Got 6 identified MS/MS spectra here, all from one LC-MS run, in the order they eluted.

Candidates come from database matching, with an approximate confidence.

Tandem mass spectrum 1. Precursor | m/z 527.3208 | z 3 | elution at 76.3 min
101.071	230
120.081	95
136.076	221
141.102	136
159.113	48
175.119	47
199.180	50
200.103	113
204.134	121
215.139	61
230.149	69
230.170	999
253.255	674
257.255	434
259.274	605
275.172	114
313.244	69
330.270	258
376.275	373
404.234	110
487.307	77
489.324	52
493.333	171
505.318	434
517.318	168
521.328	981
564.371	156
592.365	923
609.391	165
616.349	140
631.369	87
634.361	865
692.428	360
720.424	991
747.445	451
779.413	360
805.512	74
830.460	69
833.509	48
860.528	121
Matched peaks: 376.275 [y1 +K[TMT6plex]] | 505.318 [y2 +E] | 634.361 [y3 +E] | 747.445 [y4 +I] | 860.528 [y5 +I] | 521.328 [b2 +K[TMT6plex]Y] | 592.365 [b3 +A] | 720.424 [b4 +Q] | 833.509 [b5 +I] | 487.307 [y2-H2O] | 616.349 [y3-H2O] | 330.270 [a1] | 493.333 [a2] | 564.371 [a3] | 692.428 [a4] | 805.512 [a5] | 200.103 [AQ internal] | 101.071 [imm. Q] | 136.076 [imm. Y] | 230.170 [whole tag]
Best candidate: K[TMT6plex]YAQIIEEK[TMT6plex] [highly likely]; alternatively [TMT6plex]-KYAQIIEEK[TMT6plex] [less likely]
These differ only in where the modification sits.
Elemental formula: C67[13C]8H124N14[15N]2O20
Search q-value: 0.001

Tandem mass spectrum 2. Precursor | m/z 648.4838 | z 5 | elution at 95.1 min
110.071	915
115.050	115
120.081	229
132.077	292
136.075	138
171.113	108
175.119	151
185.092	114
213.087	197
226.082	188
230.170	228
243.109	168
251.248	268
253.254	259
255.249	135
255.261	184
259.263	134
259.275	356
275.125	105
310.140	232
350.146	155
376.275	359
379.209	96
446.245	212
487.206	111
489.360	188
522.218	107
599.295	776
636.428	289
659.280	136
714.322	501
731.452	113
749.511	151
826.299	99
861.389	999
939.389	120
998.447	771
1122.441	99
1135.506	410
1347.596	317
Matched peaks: 175.119 [y1 +R] | 379.209 [y3 +FG] | 599.295 [y5 +GY] | 714.322 [y6 +D] | 861.389 [y7 +F] | 998.447 [y8 +H] | 1135.506 [y9 +H] | 1347.596 [y11 +PD] | 243.109 [b2 +NQ] | 226.082 [b2-NH3] | 185.092 [PD-CO internal] | 213.087 [PD internal] | 275.125 [HH internal] | 310.140 [PPD internal] | 350.146 [PDH internal] | 487.206 [PDHH internal] | 522.218 [PPDPD internal] | 659.280 [PPDPDH internal] | 110.071 [imm. H] | 120.081 [imm. F] | 136.075 [imm. Y]
Best candidate: NQDNEDTHNINSVTPPDPDHHFDGYFGR [highly likely]
Elemental formula: C138H192N42O50
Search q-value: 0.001

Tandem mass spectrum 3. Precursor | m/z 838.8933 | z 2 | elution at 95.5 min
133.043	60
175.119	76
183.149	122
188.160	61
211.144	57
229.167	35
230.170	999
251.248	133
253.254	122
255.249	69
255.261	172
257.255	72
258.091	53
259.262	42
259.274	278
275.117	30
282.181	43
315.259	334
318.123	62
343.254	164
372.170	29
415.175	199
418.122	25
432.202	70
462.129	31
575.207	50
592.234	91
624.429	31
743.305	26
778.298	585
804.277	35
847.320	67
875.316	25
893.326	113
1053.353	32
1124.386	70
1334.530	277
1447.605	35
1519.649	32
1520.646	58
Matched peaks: 175.119 [y1 +R] | 432.202 [y3 +PC[Carbamidomethyl]] | 592.234 [y4 +C[Carbamidomethyl]] | 778.298 [y6 +GE] | 893.326 [y7 +N[Deamidated]] | 1053.353 [y8 +C[Carbamidomethyl]] | 1124.386 [y9 +A] | 1334.530 [y11 +PI] | 343.254 [b1 +[TMT6plex]-I] | 624.429 [b4 +PIA] | 318.123 [y2-NH3] | 415.175 [y3-NH3] | 575.207 [y4-NH3] | 875.316 [y7-H2O] | 315.259 [a1] | 183.149 [PI-CO internal] | 211.144 [PI internal] | 258.091 [C[Carbamidomethyl]P internal] | 282.181 [PIA internal] | 418.122 [C[Carbamidomethyl]PC[Carbamidomethyl] internal] | 462.129 [C[Carbamidomethyl]N[Deamidated]GE internal] | 133.043 [imm. C(cam)] | 230.170 [whole tag]
Best candidate: [TMT6plex]-IPIAC[Carbamidomethyl]N[Deamidated]GEC[Carbamidomethyl]PC[Carbamidomethyl]R [almost certain]
Elemental formula: C65[13C]4H114N19[15N]O22S3
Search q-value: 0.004

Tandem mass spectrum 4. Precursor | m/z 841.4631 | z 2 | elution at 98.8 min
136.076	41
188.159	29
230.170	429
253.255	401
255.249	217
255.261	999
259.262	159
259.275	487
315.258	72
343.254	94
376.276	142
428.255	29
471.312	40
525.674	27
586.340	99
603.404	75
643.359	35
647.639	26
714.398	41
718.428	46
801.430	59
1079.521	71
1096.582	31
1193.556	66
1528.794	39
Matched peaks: 376.276 [y1 +K[TMT6plex]] | 603.404 [y3 +NI] | 718.428 [y4 +D] | 1096.582 [y8] | 343.254 [b1 +[TMT6plex]-L] | 471.312 [b2 +Q] | 586.340 [b3 +N[Deamidated]] | 643.359 [b4 +G] | 714.398 [b5 +A] | 801.430 [b6 +S] | 1079.521 [b8 +YD] | 1193.556 [b9 +N] | 315.258 [a1] | 136.076 [imm. Y] | 230.170 [whole tag]
Best candidate: [TMT6plex]-LQN[Deamidated]GASYDNIK[TMT6plex] [almost certain]
Elemental formula: C68[13C]8H122N16[15N]2O24
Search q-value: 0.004

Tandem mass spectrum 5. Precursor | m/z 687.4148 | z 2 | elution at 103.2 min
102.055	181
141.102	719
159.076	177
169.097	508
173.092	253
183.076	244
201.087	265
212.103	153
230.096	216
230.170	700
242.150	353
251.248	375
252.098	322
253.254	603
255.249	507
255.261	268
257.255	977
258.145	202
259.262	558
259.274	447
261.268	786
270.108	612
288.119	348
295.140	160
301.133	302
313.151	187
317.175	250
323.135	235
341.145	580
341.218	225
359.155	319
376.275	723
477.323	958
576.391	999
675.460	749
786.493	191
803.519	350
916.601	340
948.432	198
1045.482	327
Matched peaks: 376.275 [y1 +K[TMT6plex]] | 477.323 [y2 +T] | 576.391 [y3 +V] | 675.460 [y4 +V] | 803.519 [y5 +Q] | 916.601 [y6 +L] | 201.087 [b2 +EA] | 288.119 [b3 +S] | 359.155 [b4 +A] | 786.493 [y5-NH3] | 183.076 [b2-H2O] | 270.108 [b3-H2O] | 341.145 [b4-H2O] | 102.055 [a1] | 173.092 [a2] | 159.076 [AS internal] | 242.150 [LQ internal] | 258.145 [SAV internal] | 341.218 [VLQ internal] | 230.170 [whole tag]
Best candidate: EASAVLQVVTK[TMT6plex] [almost certain]
Elemental formula: C58[13C]4H109N14[15N]O19
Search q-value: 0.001

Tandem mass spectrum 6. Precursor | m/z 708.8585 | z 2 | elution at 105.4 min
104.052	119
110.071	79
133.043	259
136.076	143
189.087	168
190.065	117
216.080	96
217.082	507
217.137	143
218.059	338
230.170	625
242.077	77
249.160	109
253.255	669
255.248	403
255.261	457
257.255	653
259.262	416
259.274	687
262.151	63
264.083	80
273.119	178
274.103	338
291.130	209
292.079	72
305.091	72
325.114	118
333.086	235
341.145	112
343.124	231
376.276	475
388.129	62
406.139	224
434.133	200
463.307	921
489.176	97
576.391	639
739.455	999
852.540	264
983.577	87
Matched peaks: 376.276 [y1 +K[TMT6plex]] | 463.307 [y2 +S] | 576.391 [y3 +L] | 739.455 [y4 +Y] | 852.540 [y5 +I] | 983.577 [y6 +M] | 217.082 [b2 +TD] | 274.103 [b3 +G] | 434.133 [b4 +C[Carbamidomethyl]] | 189.087 [a2] | 406.139 [a4] | 190.065 [GC[Carbamidomethyl]-CO internal] | 218.059 [GC[Carbamidomethyl] internal] | 264.083 [C[Carbamidomethyl]M-CO internal] | 292.079 [C[Carbamidomethyl]M internal] | 333.086 [DGC[Carbamidomethyl] internal] | 104.052 [imm. M] | 133.043 [imm. C(cam)] | 136.076 [imm. Y] | 230.170 [whole tag]
Best candidate: TDGC[Carbamidomethyl]MIYLSK[TMT6plex] [almost certain]
Elemental formula: C58[13C]4H102N13[15N]O19S2
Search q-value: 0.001

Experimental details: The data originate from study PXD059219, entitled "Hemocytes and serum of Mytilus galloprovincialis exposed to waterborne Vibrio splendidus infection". Source organism: Mytilus galloprovincialis. The proteins underwent trypsin digestion. Measurements were performed with LTQ Orbitrap Elite as the instrument.